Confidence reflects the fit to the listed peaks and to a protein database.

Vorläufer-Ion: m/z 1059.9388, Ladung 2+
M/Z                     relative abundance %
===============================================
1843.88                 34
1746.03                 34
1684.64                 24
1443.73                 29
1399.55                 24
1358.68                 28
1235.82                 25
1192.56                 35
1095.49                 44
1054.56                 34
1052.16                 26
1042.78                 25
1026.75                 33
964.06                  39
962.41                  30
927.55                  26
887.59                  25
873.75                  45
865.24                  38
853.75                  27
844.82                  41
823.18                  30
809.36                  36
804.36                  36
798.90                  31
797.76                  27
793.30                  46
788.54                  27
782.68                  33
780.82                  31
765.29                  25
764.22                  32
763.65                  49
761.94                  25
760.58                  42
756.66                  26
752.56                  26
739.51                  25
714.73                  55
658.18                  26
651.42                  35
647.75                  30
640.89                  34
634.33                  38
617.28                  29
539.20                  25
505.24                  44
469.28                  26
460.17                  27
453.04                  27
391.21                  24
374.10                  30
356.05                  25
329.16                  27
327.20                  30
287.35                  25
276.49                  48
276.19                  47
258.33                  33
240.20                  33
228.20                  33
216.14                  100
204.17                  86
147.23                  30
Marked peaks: y1 +K (147.23), y2 +E (276.19), y3 +D (391.21), y4 +N (505.24), y5 +E (634.33), y8 +TVQ (962.41), y9++ +D (539.20), y10 +D (1192.56), y15++ (873.75), b2 +TN (216.14), b3 +A (287.35), b4 +S (374.10), b9 (927.55), b17 (1843.88), y5-NH3 (617.28)
Likeliest peptide: TNASAEDTHDDTVQENDEK
Confidence in the match: very strong
Mods: none
Elemental formula: C82H127N25O41
Precursor mass error: +0.4 ppm
Bonds covered: 11 of 18
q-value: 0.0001
Source protein: Heterogeneous nuclear ribonucleoprotein U-like protein 1 (408497, A0A7M7R5A5)
Organism: Apis mellifera

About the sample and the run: The specimen is from Apis mellifera. Sample conditions: material: hemocytes; extract: cell-surface tryptic shaving peptides. Protease for the digest: trypsin. Run on Orbitrap Exploris 240, fragmented with HCD. Fragment masses are of low resolution, good to about 0.5 m/z.